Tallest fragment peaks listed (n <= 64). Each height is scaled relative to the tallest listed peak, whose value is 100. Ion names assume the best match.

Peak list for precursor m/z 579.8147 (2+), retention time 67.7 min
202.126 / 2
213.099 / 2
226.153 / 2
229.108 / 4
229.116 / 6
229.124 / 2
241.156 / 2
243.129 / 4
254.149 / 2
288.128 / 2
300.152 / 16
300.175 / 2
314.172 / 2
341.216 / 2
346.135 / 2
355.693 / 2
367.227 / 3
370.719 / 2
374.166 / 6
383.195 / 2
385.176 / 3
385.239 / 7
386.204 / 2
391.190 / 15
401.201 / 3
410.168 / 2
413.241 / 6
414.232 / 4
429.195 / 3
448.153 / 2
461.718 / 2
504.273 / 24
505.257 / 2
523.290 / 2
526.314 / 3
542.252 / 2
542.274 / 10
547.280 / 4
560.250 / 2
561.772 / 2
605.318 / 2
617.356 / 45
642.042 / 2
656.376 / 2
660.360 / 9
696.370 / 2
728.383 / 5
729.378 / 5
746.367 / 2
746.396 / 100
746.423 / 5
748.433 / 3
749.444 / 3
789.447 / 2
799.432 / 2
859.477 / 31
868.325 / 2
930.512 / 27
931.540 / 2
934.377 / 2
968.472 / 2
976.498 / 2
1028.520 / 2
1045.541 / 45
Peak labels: 391.190 y3, 504.273 y4, 617.356 y5, 746.396 y6, 859.477 y7, 930.512 y8, 1045.541 y9, 229.116 b2, 300.152 b3, 413.241 b4, 542.274 b5, 374.166 y3-NH3, 300.175 y5-H2O^2, 728.383 y6-H2O, 729.378 y6-NH3, 1028.520 y9-NH3, 385.239 a4, 243.129 int IE, 429.195 int DAIE
Candidate: IDAIEIITDR (99%)
Precursor mass error: -12.4 ppm | Backbone bonds with an ion: 7 of 9 | From protein: RRM domain-containing protein (A0A3Q1M3F3) | Location: 138-147 | Neutral mass: 1157.615 Da

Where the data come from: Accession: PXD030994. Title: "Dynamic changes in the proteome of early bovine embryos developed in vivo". Sample species: Bos taurus. Conditions of this sample: strain: Holstein (donor dams); material: pooled embryos; setting: developed in vivo; time: 8-12 cell stage. Enzyme used for proteolysis: trypsin. Acquisition was done on timsTOF Pro.